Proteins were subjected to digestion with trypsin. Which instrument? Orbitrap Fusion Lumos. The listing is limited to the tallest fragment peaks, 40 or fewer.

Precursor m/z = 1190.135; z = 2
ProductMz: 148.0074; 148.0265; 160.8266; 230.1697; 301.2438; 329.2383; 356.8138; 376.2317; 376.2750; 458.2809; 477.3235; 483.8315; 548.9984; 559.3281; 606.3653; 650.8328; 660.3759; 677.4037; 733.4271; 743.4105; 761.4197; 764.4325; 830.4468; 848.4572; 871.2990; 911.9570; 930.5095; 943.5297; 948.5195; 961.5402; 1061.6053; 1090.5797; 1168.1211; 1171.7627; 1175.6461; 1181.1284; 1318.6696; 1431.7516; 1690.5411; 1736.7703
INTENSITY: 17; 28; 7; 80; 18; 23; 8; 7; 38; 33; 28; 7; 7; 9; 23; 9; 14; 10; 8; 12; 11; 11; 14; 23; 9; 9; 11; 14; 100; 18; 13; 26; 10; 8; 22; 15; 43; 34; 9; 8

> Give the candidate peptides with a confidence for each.
(+229.16)-VETTTSLENGGLPSSAETK(+229.16)
Probability: 99%
Next best: n/a

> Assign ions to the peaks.
948.5195 y7
230.1697 whole tag
1318.6696 b11
376.2750 y1
1431.7516 b12
458.2809 b2
477.3235 y2
1090.5797 b8
606.3653 y3
848.4572 b6
329.2383 b1
1175.6461 y10
961.5402 b7
301.2438 a1
1181.1284 p-H2O^2
830.4468 b6-H2O
660.3759 b4
943.5297 b7-H2O
1061.6053 y8
743.4105 b5-H2O
930.5095 y7-H2O
761.4197 b5
764.4325 y5
677.4037 y4
559.3281 b3
733.4271 a5

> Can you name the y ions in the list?
y1, y2, y3, y4, y5, y7, y8 and y10.

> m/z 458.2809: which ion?
The ion b2 accounts for m/z 458.2809: the first 2 residues (VE), charge 1+.